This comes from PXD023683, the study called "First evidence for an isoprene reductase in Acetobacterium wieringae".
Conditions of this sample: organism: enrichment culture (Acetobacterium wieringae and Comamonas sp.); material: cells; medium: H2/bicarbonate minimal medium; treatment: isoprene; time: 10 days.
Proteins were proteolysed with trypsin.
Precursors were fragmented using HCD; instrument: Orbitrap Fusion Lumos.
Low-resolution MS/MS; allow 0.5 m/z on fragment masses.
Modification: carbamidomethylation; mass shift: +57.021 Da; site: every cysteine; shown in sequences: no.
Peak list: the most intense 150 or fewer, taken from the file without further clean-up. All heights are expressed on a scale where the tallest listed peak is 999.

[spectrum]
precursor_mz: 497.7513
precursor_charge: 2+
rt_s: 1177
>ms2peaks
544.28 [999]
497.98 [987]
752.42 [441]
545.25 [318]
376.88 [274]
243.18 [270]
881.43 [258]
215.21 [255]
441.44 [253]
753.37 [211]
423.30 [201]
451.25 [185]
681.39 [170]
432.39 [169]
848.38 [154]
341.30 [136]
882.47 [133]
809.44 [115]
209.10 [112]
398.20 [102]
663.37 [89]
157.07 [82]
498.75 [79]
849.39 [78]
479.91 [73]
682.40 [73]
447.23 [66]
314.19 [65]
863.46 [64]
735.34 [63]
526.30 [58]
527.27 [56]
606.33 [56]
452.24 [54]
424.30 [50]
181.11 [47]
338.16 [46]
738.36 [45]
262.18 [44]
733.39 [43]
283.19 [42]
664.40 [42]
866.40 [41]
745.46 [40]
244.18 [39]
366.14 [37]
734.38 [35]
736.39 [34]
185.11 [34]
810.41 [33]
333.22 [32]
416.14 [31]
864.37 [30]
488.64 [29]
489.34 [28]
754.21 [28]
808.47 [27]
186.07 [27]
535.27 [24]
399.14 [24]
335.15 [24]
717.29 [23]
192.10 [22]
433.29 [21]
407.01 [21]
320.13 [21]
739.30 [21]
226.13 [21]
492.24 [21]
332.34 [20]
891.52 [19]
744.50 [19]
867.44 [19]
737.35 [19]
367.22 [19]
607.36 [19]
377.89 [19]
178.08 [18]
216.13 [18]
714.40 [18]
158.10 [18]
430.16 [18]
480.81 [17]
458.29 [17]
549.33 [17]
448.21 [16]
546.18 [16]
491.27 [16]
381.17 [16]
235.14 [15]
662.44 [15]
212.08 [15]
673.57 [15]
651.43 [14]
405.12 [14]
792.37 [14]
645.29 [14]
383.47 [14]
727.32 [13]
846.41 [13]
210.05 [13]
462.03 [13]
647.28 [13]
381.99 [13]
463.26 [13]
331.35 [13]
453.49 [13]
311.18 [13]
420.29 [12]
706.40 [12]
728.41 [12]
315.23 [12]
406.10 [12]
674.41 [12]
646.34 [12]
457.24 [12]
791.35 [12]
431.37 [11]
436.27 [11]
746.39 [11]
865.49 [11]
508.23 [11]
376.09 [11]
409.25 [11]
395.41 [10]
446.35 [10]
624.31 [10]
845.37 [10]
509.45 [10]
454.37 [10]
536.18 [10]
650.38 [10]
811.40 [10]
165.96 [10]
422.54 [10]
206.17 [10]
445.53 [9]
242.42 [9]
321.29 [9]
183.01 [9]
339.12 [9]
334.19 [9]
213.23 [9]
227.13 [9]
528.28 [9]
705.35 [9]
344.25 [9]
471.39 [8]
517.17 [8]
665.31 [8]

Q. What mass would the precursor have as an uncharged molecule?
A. The expression (m/z − 1.00728) × 2 evaluates to 993.488 Da.

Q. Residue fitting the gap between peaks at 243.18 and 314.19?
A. Observed difference: 71.01. Matching residue: alanine (A). Residue mass: 71.04.

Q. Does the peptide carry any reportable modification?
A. The answer is no.

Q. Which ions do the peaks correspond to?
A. a2 at 215.21, b2 at 243.18, y2 at 262.18, b3 at 314.19, y3 at 333.22, y6(2+) at 341.30, y7(2+) at 376.88, a4 at 423.30, y8-18(2+) at 432.39, y8(2+) at 441.44, y4 at 447.23, y4 iso1 at 448.21, b4 at 451.25, b4 iso1 at 452.24, y5-18 at 526.30, y5 at 544.28, y5 iso1 at 545.25, y6-18 at 663.37, y6 at 681.39, y6 iso1 at 682.40, b7 at 733.39, y7-17 at 735.34, y7-17 iso1 at 736.39, y7 at 752.42, y7 iso1 at 753.37, b8 at 848.38, b8 iso1 at 849.39, y8-18 at 863.46, y8 at 881.43, y8 iso1 at 882.47

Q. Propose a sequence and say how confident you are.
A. IEAHPNADK
Confidence: 99%

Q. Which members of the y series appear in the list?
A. y2, y3, y4, y5, y6, y7 and y8.

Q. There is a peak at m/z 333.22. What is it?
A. The signal at m/z 333.22 corresponds to y3, namely the last 3 residues (ADK), charge 1+.

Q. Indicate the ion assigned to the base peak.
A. m/z 544.28 is identified as y5, representing the last 5 residues (PNADK), charge 1+.